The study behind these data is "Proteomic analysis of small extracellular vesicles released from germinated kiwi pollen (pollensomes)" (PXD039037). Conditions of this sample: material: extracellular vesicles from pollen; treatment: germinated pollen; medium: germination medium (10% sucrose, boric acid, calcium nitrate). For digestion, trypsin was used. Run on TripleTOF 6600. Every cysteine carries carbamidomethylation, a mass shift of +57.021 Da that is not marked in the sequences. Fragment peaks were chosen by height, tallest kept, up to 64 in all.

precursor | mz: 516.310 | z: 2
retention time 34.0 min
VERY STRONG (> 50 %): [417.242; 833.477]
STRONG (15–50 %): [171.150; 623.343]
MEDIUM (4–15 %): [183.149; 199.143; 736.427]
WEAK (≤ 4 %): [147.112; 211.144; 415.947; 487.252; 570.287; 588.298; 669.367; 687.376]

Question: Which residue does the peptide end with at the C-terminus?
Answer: K, lysine.

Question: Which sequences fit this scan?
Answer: VVPLFETVK, very strong, 99%

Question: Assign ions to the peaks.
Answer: 147.112 y1, 623.343 y5, 736.427 y6, 833.477 y7, 417.242 y7^2, 199.143 b2, 171.150 a2, 183.149 internal PL-CO, 211.144 internal PL, 487.252 internal PLFE, 687.376 internal PLFETV